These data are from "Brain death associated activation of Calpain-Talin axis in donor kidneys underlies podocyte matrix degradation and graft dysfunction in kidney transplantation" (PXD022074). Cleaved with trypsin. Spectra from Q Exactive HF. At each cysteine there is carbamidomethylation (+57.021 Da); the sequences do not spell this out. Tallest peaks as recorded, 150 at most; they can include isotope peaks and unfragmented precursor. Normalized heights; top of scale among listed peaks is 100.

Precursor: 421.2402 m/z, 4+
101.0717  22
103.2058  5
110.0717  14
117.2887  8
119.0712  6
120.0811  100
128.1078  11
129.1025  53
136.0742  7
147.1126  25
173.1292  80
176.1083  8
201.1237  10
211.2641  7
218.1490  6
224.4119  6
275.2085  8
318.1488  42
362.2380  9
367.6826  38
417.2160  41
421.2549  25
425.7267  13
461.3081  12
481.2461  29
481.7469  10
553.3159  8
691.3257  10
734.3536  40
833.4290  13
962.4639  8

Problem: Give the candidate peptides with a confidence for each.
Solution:
1. HRPEDVVQFLVSKK 0.99

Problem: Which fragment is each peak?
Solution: 120.08 -> imm. F, 129.10 -> y1-H2O, 318.15 -> b5^2, 417.22 -> b7^2, 734.35 -> b6, 367.68 -> b6^2, 481.25 -> b8^2, 147.11 -> y1, 101.07 -> imm. Q, 110.07 -> imm. H, 833.43 -> b7, 461.31 -> y4, 481.75 -> b8^2 iso1, 362.24 -> y3, 275.21 -> y2